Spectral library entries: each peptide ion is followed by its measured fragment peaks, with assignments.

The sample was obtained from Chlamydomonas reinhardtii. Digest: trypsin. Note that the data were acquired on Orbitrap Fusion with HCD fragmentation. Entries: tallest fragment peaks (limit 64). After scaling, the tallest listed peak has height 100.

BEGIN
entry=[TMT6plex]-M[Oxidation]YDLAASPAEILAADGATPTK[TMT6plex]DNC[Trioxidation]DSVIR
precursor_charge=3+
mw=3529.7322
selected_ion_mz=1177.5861
       m/z   Relative annotation
================================
  997.4871        100         b7
  288.2030         91         y2
  474.3040         55         y4
  175.1191         46         y1
  910.4547         46         b6
  298.1399         43 PAE internal
  589.3315         35         y5
  762.8818         35      y11^2
 1524.7544         28        y11
  839.4163         27         b5
 1294.6198         26        b10
  387.2718         26         y3
  933.4906         26   b7-CH4SO
  979.4794         19     b7-H2O
  647.8145         17
  846.4562         16   b6-CH4SO
  173.4745         15
  768.3839         14         b4
  704.3640         13
  385.1711         13 SPAE internal
  230.1697         12 intact tag
  655.2994         12         b3
 1051.4432         11
  583.2957         11
  775.4238         11   b5-CH4SO
  169.0979         11 PA internal
 1407.7120         10        b11
  591.2949          9   b3-CH4SO
  411.2194          9
  754.3750          9 y11-H2O^2 isotope
  499.2485          8
  813.4013          8      y12^2
  490.2419          8
 1230.6139          7  b10-CH4SO
 1165.5759          7         b9
  638.8082          7
  498.2570          7
 1343.7064          6  b11-CH4SO
  556.3652          6 PTK[TMT6plex] internal
 1933.5043          6
  671.3900          6 PTK[TMT6plex]D internal
  753.8729          6  y11-H2O^2
  538.7714          6
 1625.7968          5        y12
 1526.7499          5
 1456.7908          5  b12-CH4SO
  900.5123          5
 1507.7162          5    y11-NH3
 1166.5605          5
 1591.8029          5
 1417.7433          5
  740.3307          5         y6
  455.7333          4
 1237.5505          4
  785.4504          4
 1386.2332          4
  377.2053          4         b1
 1506.7426          4    y11-H2O
 1350.6304          4
  828.4788          4
 1101.5852          4   b9-CH4SO
  969.4760          4
  456.2193          4
  915.4709          4
END
ID confidence: 0.85

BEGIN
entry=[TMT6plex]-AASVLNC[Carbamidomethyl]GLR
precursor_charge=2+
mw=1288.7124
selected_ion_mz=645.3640
       m/z   Relative annotation
================================
 1132.5929        100
  230.1704         43 intact tag
  989.5217         29         y9
  792.4227         26
  175.1191         25         y1
 1060.5618         23
  558.3487         21         b4
  671.4312         21         b5
  575.3287         20
  928.5737         18
  600.3539         17
  636.8585         16 prec-NH3^2
  918.4879         16         y8
  301.2071         16         b1
  382.1727         15
 1002.5193         14         b8
  664.3630         14
  301.2447         13
  717.3622         13
  636.3698         13 prec-H2O^2
  785.4698         13         b6
  565.2928         12
  459.2776         12         b3
  891.4929         12
  376.2761         11
  311.1349         11
 1115.5751         11
  303.1772         10
  726.4738          9
  273.2114          9         a1
  614.3691          9
  173.4684          8
  372.2438          8         b2
  624.3602          8
  442.3249          8
  831.4542          8         y7
 1114.6055          8
  599.8640          8
 1116.6080          8
  732.3842          8         y6
  230.1384          7
  612.8293          7
  592.3674          7
  536.3382          7
  786.4135          6
 1003.5378          6
  842.4514          6
  716.3694          6
  488.2314          6     y4-NH3
  387.1986          6
  329.2394          6
 1117.5829          6
  158.0922          5     y1-NH3
  186.1498          5
  136.0755          5
  945.4977          5         b7
  843.5041          5
 1131.5957          5
  248.1813          5
  386.2980          5
  775.4043          5
  433.2986          5
  828.5064          5
  985.4970          4     b8-NH3
END
ID confidence: 0.99

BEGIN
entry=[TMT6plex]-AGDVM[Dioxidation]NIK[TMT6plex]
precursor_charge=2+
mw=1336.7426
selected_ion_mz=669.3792
       m/z   Relative annotation
================================
 1182.6364        100
 1180.6251         88
  473.2561         53         b3
  748.4460         47
  865.5038         47         y5
  230.1705         46 intact tag
  747.4436         45
  376.2775         42         y1
  746.4412         26
 1108.5874         26
 1037.5526         25         y7
  849.3993         24         b6
  962.4862         21         b7
  660.8704         20 prec-NH3^2
  766.4359         18         y4
  980.5028         14
  301.2071         14         b1
  563.3571         13
 1165.6088         13
  934.4854         12         a7
  660.3751         12 prec-H2O^2
  562.3558         11
  650.3915         11
  735.3499         10         b5
  572.3253         10         b4
  353.1448          9
  284.1238          9
  603.4045          8         y3
  273.2123          7         a1
  489.3616          7         y2
  374.2251          7
 1162.6002          7
 1179.6289          7
  173.4739          7
  649.3848          6
 1166.6299          6
  862.4866          6
  325.1518          6
  173.1503          6
  335.1333          5
  371.1580          5
  821.4076          5         a6
  373.7238          5
  861.4885          5
  981.5182          4
  752.3848          3
  659.8802          3
  131.4008          3
  131.5118          3
  176.1596          3
  161.0918          3
  358.2310          3         b2
  864.4981          3
  186.1529          3
  422.1695          3
  343.1605          2
 1027.5264          2
  167.3381          2
  845.4643          2
  266.1142          2
  860.4911          2
  728.4233          2
  414.2263          2
  375.2711          2
END
ID confidence: 0.90

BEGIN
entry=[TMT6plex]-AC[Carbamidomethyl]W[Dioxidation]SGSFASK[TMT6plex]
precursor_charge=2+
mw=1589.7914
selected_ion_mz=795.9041
       m/z   Relative annotation
================================
 1436.6827        100
 1433.6761         68
 1435.6831         67
  230.1703         46 intact tag
 1113.5432         22     y8-NH3
  786.8977         22 prec-H2O^2
 1361.6276         20
 1128.4948         19         b8
 1290.5994         19         y9
  463.3086         18         y2
 1057.4631         17         b7
  478.2646         17
  376.2750         16         y1
  301.2077         15         b1
  910.3975         14         b6
  912.4958         13         y7
  825.4676         13         y6
  534.3452         12         y3
 1233.5485         11
  173.4727         11
  681.4187         11         y4
 1215.5304          9         b9
  679.3083          9         b3
  461.2389          9         b2
  766.3382          8         b4
 1418.6707          8
 1130.5684          8         y8
  823.3553          8         b5
 1029.4561          8
  273.2129          7         a1
  768.4453          6         y5
  750.4045          6
  781.9106          6
  738.3468          6         a4
  651.3158          6         a3
 1415.6542          5
  433.2440          5         a2
  173.1497          5
  780.8993          5
 1432.6985          4
  882.3923          3         a6
 1417.6754          3
 1100.5015          3         a8
 1405.6545          3
  159.6279          3
 1039.4637          3
  572.3466          3
  159.2937          3
 1232.5627          3
  159.5180          2
  718.8550          2
  772.9003          2
 1136.4768          2
  939.5421          2
 1095.5262          2
 1282.5460          2
  176.1595          2
 1131.5854          2
  515.7974          2
 1343.6404          2
 1133.4686          2
 1135.7596          2
 1408.6648          2
  717.3459          2
END
ID confidence: 0.90

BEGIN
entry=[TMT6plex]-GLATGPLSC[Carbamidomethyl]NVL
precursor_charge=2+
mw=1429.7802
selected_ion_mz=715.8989
       m/z   Relative annotation
================================
  629.3832        100         b5
  839.5212         68         b7
  926.5540         35         b8
  363.7214         30
  572.3608         28         b4
  811.5264         27         a7
  471.3135         21         b3
 1200.6283         17        b10
  275.0813         16 C[Carbamidomethyl]N internal
  463.7801         16
  650.3514         15
  908.5427         13     b8-H2O
  248.0704         12 SC[Carbamidomethyl] internal
  420.2639         12
  362.1136         12 SC[Carbamidomethyl]N internal
  400.2762          9         b2
  186.1240          9 NV-CO internal
 1086.5857          9         b9
  133.0433          9 imm. C(cam)
  461.1821          8 SC[Carbamidomethyl]NV internal
  898.5607          8         a8
  611.3730          8     b5-H2O
  995.5766          8
  406.2652          7
  306.1896          7
  454.7752          7
  315.1951          6
  374.1497          6 C[Carbamidomethyl]NV internal
  214.1192          6 NV internal
  726.4380          6         b6
  544.3676          6         a4
  230.1708          6 intact tag
  376.2755          5
  231.1712          5         y2
 1058.5903          5         a9
  329.1278          4
  183.1499          4
  136.0759          4
 1068.5750          4     b9-H2O
  372.2812          4         a2
  442.2122          3
  529.2454          3
  280.1660          3 PLS-H2O internal
  443.3192          3         a3
  627.3491          3
  463.2859          3
  287.1910          3         b1
  572.2531          3 PLSC[Carbamidomethyl]N internal
  169.0974          3
  449.7849          3
  977.5524          3
  230.0585          3 SC[Carbamidomethyl]-H2O internal
  298.1754          3 PLS internal
  447.3134          3
  433.1908          3
 1172.6359          3        a10
  258.0544          2
  271.1034          2
  671.3217          2 PLSC[Carbamidomethyl]NV internal
  139.0502          2
  105.0662          2
  554.3516          2     b4-H2O
  416.1608          2
  585.3615          2
END
ID confidence: 0.99